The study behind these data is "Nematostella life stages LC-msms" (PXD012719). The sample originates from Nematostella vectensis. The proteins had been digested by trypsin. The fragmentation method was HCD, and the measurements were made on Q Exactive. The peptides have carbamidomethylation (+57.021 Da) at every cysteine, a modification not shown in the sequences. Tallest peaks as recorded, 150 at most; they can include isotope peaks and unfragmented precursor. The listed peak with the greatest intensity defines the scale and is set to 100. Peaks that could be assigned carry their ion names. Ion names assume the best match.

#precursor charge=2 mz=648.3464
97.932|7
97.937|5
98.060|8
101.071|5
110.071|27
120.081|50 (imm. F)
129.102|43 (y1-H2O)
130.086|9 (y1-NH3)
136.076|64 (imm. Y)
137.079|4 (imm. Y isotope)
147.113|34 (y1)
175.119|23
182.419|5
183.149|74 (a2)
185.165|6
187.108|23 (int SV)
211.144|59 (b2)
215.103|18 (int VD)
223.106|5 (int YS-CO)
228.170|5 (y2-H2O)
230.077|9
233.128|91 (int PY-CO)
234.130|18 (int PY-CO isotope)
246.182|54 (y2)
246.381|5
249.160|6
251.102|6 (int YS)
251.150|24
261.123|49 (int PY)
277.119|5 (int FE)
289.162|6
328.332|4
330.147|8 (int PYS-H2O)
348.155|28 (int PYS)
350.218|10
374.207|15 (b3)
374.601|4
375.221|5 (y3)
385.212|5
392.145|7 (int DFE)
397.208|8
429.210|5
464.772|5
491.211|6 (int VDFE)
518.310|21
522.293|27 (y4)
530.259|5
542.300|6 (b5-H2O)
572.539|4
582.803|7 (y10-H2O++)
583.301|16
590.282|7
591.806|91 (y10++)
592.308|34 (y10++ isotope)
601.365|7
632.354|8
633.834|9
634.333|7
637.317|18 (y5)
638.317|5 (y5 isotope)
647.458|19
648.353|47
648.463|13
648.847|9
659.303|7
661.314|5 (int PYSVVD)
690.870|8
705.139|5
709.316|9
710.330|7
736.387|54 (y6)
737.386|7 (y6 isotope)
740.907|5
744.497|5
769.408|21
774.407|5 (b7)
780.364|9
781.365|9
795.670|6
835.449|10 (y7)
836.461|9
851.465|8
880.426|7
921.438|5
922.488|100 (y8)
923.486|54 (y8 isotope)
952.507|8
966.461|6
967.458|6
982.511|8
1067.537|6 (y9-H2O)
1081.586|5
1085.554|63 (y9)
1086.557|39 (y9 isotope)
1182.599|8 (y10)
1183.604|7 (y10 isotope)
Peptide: LPYSVVDFEVK (99%)
Chemical formula: C62H94N12O18; Theoretical neutral mass: 1294.6809 Da; Backbone bonds with an ion: 10 of 10; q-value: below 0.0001; Source protein: Dihydropyrimidine dehydrogenase [NADP(+)] (NEMVEDRAFT_v1g190441, A7SJG5); Species: Nematostella vectensis; Precursor neutral mass: 1294.678 Da